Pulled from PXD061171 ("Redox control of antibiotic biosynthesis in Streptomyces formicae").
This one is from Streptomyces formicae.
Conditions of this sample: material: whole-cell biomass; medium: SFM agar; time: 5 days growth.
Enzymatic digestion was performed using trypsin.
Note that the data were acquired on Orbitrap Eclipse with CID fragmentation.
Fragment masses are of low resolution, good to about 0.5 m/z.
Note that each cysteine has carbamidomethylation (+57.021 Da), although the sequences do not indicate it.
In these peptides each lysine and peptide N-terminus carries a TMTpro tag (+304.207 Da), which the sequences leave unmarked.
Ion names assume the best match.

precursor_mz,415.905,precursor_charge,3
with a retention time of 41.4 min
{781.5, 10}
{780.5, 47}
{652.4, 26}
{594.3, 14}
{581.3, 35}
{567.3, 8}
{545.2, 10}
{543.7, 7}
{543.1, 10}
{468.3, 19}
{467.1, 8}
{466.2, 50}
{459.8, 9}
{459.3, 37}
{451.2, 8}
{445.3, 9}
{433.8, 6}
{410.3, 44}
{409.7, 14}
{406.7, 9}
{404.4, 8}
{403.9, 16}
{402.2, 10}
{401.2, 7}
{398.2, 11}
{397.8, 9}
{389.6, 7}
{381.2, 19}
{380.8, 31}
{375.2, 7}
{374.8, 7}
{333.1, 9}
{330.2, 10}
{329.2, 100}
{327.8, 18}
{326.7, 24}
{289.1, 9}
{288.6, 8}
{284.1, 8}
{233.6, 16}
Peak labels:
329.2: y3
466.2: y4
233.6: y4^2
594.3: y5
333.1: y6^2
468.3: b1
581.3: b2
652.4: b3
780.5: b4
459.3: b5^2
288.6: y5-18^2
467.1: y4 M+1
781.5: b4 M+1
Candidates, best first:
  YLAQHPGR (confidence 99%)
Chemical formula: C50[13C]7H89N15[15N]2O14 | Bonds covered: 5 of 7 | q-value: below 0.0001